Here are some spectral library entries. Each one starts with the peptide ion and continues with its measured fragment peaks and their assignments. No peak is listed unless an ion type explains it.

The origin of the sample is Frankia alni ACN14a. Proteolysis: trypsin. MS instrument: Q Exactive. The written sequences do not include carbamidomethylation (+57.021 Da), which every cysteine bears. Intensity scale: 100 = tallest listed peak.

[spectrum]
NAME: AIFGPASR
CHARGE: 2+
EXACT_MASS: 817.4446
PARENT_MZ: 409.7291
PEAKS
[70.066,100.0] [imm(P)]
[86.097,79.9] [imm(L/I)]
[112.087,4.4] [imm(R-NH3)]
[120.081,26.8] [imm(F)]
[141.066,10.9] [internal AS-H2O]
[157.110,1.9] [y1-H2O]
[157.134,54.1] [a2]
[158.093,3.5] [y1-NH3]
[159.077,80.1] [internal AS]
[175.119,32.1] [y1]
[185.129,16.5] [b2]
[205.097,3.2] [internal FG]
[215.624,14.5] [y4++]
[244.133,1.8] [y5++]
[262.153,4.3] [y2]
[316.165,77.4] [y3-NH3]
[430.243,10.5] [y4]
[487.261,16.5] [y5]
[634.330,19.1] [y6]
P(correct): 98%

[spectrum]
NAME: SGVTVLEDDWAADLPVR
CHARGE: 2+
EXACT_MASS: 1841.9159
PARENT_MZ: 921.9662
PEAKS
[159.092,3.1] [imm(W)]
[173.129,13.2] [internal VT-CO]
[175.119,15.4] [y1]
[183.113,8.9] [internal VT-H2O]
[185.165,6.3] [internal VL-CO]
[197.128,4.4] [internal PV]
[201.124,22.7] [internal VT]
[213.160,5.9] [internal VL]
[215.139,5.9] [internal LE-CO]
[216.135,4.0] [a3]
[240.135,8.9] [internal GVT-H2O]
[243.133,6.0] [internal LE]
[244.129,18.7] [b3]
[258.145,7.4] [internal GVT]
[314.210,3.5] [internal TVL]
[327.166,76.3] [b4-H2O]
[345.177,29.5] [b4]
[354.213,9.3] [y3-NH3]
[357.215,3.6] [internal GVTV]
[371.240,42.9] [y3]
[416.251,8.2] [a5]
[426.235,45.2] [b5-H2O]
[444.246,14.5] [b5]
[473.189,3.4] [internal LEDD]
[484.325,84.0] [y4]
[529.337,2.8] [a6]
[539.320,9.0] [b6-H2O]
[557.333,6.1] [b6]
[599.351,15.0] [y5]
[668.367,3.0] [b7-H2O]
[670.390,24.2] [y6]
[741.427,29.5] [y7]
[927.506,43.8] [y8]
[1042.534,30.2] [y9]
[1157.560,49.8] [y10]
[1268.595,10.6] [y11-H2O]
[1286.604,74.8] [y11]
[1381.680,4.1] [y12-H2O]
[1399.688,100.0] [y12]
[1498.759,21.4] [y13]
[1599.806,9.8] [y14]
P(correct): 99%

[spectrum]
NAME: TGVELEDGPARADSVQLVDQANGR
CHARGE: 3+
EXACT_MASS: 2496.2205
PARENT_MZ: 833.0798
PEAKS
[175.119,11.5] [y1]
[201.123,6.1] [internal VE-CO]
[229.118,14.6] [internal VE]
[243.133,6.0] [internal EL]
[258.145,31.5] [b3]
[286.139,6.1] [internal GVE]
[346.183,8.1] [y3]
[359.191,7.4] [a4]
[369.176,11.2] [b4-H2O]
[387.188,31.2] [b4]
[417.220,11.5] [y4]
[472.279,9.4] [a5]
[500.273,10.3] [b5]
[528.253,8.9] [y5-NH3]
[545.279,55.8] [y5]
[660.307,56.9] [y6]
[690.824,7.1] [b14-H2O++]
[744.341,7.8] [b7]
[759.374,56.5] [y7]
[848.943,14.9] [y16++]
[868.937,7.3] [y17-NH3++]
[869.435,10.5] [y17-NH3++ isotope]
[872.460,43.0] [y8]
[877.451,100.0] [y17++]
[926.448,7.9] [y18-NH3++]
[934.967,44.8] [y18++]
[983.498,11.0] [y9-NH3]
[990.488,13.3] [y19-H2O++]
[999.488,62.7] [y19++]
[1056.030,53.2] [y20++]
[1111.549,16.5] [y21-H2O++]
[1120.556,41.1] [y21++]
[1186.620,15.1] [y11]
[1398.652,7.5] [b14]
[1497.725,13.4] [b15]
P(correct): 99%

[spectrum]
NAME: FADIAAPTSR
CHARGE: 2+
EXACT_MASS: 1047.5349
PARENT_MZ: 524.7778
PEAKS
[86.097,25.4] [imm(L/I)]
[120.081,100.0] [imm(F)]
[143.082,3.1] [internal AA]
[157.133,5.6] [internal IA-CO]
[175.119,16.4] [y1]
[185.128,6.2] [internal IA]
[187.072,2.9] [internal AD]
[191.118,62.7] [a2]
[201.123,28.9] [internal DI-CO]
[219.113,41.7] [b2]
[229.118,4.4] [internal DI]
[245.126,1.9] [y2-NH3]
[262.153,4.6] [y2]
[300.156,15.4] [internal ADI]
[334.140,74.7] [b3]
[357.176,8.1] [internal APTS]
[371.193,11.3] [internal ADIA]
[443.225,11.4] [y4-NH3]
[460.251,37.5] [y4]
[531.288,47.7] [y5]
[602.326,97.9] [y6]
[715.410,29.4] [y7]
[830.437,50.2] [y8]
[901.473,9.7] [y9]
P(correct): 90%

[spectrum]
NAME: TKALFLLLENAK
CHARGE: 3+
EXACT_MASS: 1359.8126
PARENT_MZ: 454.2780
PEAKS
[102.056,6.3] [imm(E)]
[120.081,100.0] [imm(F)]
[129.102,23.9] [y1-H2O]
[130.087,6.6] [y1-NH3]
[147.113,20.9] [y1]
[157.134,7.0] [internal AL-CO]
[185.129,7.7] [internal AL]
[199.181,20.7] [internal LL-CO]
[215.139,7.0] [internal LE-CO]
[218.150,14.3] [y2]
[227.176,10.9] [internal LL]
[230.151,7.7] [b2]
[243.134,11.2] [internal LE]
[272.172,11.2] [b5-H2O++]
[315.167,12.1] [y3-NH3]
[332.194,51.9] [y3]
[357.176,13.2] [internal LEN]
[414.272,10.0] [b4]
[428.213,7.8] [internal LENA]
[443.223,18.6] [y4-H2O]
[445.285,8.4] [internal ALFL]
[460.290,15.0] [internal KALF]
[461.235,53.1] [y4]
[561.340,37.2] [b5]
[574.319,95.9] [y5]
[656.413,7.3] [b6-H2O]
[674.426,34.2] [b6]
[687.404,50.1] [y6]
[787.514,7.5] [b7]
P(correct): 99%